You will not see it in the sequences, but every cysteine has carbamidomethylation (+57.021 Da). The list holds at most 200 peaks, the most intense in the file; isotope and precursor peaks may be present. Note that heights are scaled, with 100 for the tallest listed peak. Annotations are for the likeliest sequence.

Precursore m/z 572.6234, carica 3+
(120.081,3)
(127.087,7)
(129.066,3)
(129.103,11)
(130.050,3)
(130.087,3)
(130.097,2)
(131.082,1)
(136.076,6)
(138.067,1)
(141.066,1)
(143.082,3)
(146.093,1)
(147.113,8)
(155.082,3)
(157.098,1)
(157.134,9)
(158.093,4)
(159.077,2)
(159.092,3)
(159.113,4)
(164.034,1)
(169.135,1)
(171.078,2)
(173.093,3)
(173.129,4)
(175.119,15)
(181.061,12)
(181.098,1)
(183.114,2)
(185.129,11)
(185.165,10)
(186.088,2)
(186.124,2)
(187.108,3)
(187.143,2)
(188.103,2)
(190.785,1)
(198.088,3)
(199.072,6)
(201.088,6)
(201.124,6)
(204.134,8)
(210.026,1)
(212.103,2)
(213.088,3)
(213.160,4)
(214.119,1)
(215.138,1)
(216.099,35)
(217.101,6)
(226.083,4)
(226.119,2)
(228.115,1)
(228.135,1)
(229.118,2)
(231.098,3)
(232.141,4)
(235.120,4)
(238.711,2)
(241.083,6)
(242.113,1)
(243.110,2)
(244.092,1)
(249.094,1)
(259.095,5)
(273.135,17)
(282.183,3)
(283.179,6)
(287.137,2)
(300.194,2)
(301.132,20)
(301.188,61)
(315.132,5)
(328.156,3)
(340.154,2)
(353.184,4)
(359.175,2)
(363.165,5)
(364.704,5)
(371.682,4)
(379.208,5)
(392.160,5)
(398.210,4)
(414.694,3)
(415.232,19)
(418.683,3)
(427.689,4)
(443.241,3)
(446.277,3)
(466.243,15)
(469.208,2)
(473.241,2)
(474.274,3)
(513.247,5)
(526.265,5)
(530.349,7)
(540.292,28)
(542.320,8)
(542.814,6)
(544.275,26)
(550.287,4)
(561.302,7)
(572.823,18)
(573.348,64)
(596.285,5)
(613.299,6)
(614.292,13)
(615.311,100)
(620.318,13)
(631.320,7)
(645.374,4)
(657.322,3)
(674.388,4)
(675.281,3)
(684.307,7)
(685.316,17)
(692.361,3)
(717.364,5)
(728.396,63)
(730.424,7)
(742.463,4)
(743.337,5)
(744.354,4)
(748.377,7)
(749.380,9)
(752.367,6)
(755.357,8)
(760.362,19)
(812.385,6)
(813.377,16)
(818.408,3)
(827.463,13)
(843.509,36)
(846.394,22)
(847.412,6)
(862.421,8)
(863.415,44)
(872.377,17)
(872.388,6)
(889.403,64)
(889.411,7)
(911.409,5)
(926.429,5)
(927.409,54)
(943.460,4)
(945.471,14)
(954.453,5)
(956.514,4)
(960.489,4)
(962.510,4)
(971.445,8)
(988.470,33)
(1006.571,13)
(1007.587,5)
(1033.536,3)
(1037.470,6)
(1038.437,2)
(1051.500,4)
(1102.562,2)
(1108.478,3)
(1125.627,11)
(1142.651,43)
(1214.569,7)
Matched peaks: 129.103 y1-H2O | 130.087 y1-NH3 | 147.113 y1 | 186.124 y2-H2O | 187.108 y2-NH3 | 204.134 y2 | 283.179 y3-H2O | 301.188 y3 | 315.132 internal AEN | 364.704 y7²⁺ | 371.682 b6-H2O²⁺ | 398.210 y4-NH3 | 415.232 y4 | 513.247 b4-NH3 | 526.265 y5-H2O | 544.275 y5 | 613.299 b5-H2O | 614.292 b5-NH3 | 615.311 y6 | 631.320 b5 | 728.396 y7 | 743.337 b6-NH3 | 760.362 b6 | 827.463 y8 | 872.377 b7-NH3 | 889.403 b7 | 956.514 y9 | 971.445 b8-NH3 | 988.470 b8
First choice: SRDK[+43.0058]TEEVIAENPGK [good, 90%]
Mods: carbamylation on K4
Calculated monoisotopic mass: 1714.8486 Da
Mass error: -0.1 ppm
Cleavages seen: 10 of 14
Order not fixed by the main ion series: S1-T5

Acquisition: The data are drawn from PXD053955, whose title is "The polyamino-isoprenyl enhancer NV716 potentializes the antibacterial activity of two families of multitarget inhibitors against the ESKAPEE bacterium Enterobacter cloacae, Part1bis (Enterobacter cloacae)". The material is from Enterobacter cloacae. Recorded for this sample: strain: ATCC 23355; material: cell lysate; extract: streptavidin enrichment of click-labelled proteins. Protein cleavage by trypsin. These spectra were measured on Q Exactive Plus. Fragment peaks have been charge-reduced to 1+ wherever their charge could be determined.